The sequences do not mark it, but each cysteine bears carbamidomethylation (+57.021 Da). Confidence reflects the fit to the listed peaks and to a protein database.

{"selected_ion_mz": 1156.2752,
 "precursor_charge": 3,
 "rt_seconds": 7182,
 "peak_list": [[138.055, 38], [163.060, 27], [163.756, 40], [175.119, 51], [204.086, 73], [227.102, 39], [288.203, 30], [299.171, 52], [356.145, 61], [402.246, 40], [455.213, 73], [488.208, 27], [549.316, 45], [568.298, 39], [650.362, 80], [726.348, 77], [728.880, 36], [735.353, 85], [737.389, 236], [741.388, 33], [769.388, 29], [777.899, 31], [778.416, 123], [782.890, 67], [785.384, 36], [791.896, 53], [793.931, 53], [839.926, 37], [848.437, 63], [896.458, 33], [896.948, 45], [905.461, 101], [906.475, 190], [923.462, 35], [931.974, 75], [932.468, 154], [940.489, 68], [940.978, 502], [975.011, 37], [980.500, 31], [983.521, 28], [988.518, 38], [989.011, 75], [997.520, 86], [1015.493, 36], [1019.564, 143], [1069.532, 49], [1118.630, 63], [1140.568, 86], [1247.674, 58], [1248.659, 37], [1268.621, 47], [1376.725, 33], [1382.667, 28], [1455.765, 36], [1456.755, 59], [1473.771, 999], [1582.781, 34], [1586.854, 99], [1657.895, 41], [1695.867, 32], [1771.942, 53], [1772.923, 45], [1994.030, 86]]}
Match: TN(deam)DRPSIGNLAGANSLLNALPEEVIQQTFNLR [good]
Modified residues: deamidation on N2 | Molecular formula: C149H244N44O51 | Calculated mass: 3465.7852 Da | Precursor mass error: +5.4 ppm | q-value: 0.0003 | Observed mass: 3465.804 Da
Matched peaks: 175.119 y1; 227.102 int(PE); 288.203 y2; 299.171 int(NLA); 356.145 int(PEE); 402.246 y3; 455.213 int(PEEV); 488.208 b4; 549.316 y4; 568.298 int(PEEVI); 650.362 y5; 726.348 b15-H2O++; 728.880 y12-NH3++; 735.353 b15++; 737.389 y12++; 778.416 y6; 782.890 b16-H2O++; 785.384 b7; 791.896 b16++; 793.931 y13++; 839.926 b17-NH3++; 848.437 b17++; 896.458 b18-H2O++; 896.948 b18-NH3++; 905.461 b18++; 906.475 y7; 931.974 b19-H2O++; 932.468 b19-NH3++; 940.978 b19++; 988.518 b20-H2O++; 989.011 b20-NH3++; 997.520 b20++; 1019.564 y8; 1069.532 b10; 1118.630 y9; 1140.568 b11; 1247.674 y10; 1268.621 b13; 1376.725 y11; 1382.667 b14; 1455.765 y12-H2O; 1456.755 y12-NH3; 1473.771 y12; 1582.781 b16; 1586.854 y13; 1657.895 y14; 1695.867 b17; 1771.942 y15; 1994.030 b20

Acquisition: Recorded for this sample: material: tempeh; extract: SDS lysate, S-Trap tryptic peptides. Proteins were proteolysed with trypsin. Spectra were acquired by HCD fragmentation; the instrument was Orbitrap Exploris 480.